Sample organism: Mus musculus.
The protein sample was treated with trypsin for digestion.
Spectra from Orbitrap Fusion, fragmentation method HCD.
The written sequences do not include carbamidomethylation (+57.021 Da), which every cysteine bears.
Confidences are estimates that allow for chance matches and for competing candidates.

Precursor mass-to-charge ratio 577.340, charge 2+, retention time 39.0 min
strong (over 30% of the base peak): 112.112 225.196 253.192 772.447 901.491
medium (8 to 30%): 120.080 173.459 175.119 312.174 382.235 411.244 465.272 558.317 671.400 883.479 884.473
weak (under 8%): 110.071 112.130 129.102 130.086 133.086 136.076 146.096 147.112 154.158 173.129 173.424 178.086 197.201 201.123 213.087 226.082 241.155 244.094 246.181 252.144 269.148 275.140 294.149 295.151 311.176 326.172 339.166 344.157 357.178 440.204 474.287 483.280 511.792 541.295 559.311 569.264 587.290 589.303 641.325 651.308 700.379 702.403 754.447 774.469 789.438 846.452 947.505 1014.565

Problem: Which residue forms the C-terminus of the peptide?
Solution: Arginine (R).

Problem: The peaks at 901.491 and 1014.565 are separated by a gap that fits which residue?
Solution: A difference of 113.074 is observed; it matches leucine or isoleucine (L/I), residue mass 113.084.

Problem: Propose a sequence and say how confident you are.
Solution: (+26)-LLETLFVHR - strong, 85%

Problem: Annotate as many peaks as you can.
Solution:
mz,ion
175.119,y1
312.174,y2
411.244,y3
558.317,y4
671.400,y5
772.447,y6
901.491,y7
1014.565,y8
253.192,b2
382.235,b3
483.280,b4
295.151,y2-NH3
541.295,y4-NH3
754.447,y6-H2O
883.479,y7-H2O
884.473,y7-NH3
465.272,b4-H2O
112.112,a1
225.196,a2
110.071,imm(H)
120.080,imm(F)

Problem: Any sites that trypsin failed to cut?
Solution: Zero missed sites.

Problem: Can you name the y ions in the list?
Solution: y1, y2, y3, y4, y5, y6, y7 and y8.